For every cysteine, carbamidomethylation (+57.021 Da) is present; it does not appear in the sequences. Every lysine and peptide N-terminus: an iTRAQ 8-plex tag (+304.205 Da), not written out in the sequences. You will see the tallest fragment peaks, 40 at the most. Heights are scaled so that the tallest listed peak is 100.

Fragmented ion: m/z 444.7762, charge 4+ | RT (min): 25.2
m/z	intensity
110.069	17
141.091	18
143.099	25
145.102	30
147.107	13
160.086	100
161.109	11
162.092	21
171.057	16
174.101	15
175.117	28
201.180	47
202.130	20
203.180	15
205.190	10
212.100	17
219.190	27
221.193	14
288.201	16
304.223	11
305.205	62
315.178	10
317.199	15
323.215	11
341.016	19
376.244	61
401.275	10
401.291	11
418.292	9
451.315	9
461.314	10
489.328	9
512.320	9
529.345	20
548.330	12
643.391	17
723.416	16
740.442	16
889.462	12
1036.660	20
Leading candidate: ALKDPNQLIR
Probability correct: 99%
Elemental formula: C65[13C]14H138N22[15N]2O21
Theoretical neutral mass: 1775.0879 Da
Backbone bonds with an ion: 9 of 9
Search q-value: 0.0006
Protein match: AP-3 complex subunit beta-1 (Ap3b1, Q9Z1T1)
Neutral mass: 1775.076 Da
Residues whose order the peaks leave open: none
Peak identities: 175.117 -> y1+, 288.201 -> y2+, 401.291 -> y3+, 529.345 -> y4+, 643.391 -> y5+, 740.442 -> y6+, 376.244 -> b1+, 489.328 -> b2+, 461.314 -> b3++, 1036.660 -> b4+, 512.320 -> y4-NH3+, 723.416 -> y6-NH3+

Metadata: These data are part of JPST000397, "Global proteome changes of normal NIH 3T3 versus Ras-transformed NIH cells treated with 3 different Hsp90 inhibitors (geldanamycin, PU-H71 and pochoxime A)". Sample species: Mus musculus. Sample conditions: material: cultured fibroblast cells; time: 24 h treatment; medium: DMEM with 10% fetal bovine serum; mixed in run: normal NIH-3T3 and Ras-transformed NIH-3T3 cells treated with vehicle (DMSO), geldanamycin, PU-H71 or pochoxime A. Protein cleavage by trypsin. Which instrument? TripleTOF 5600.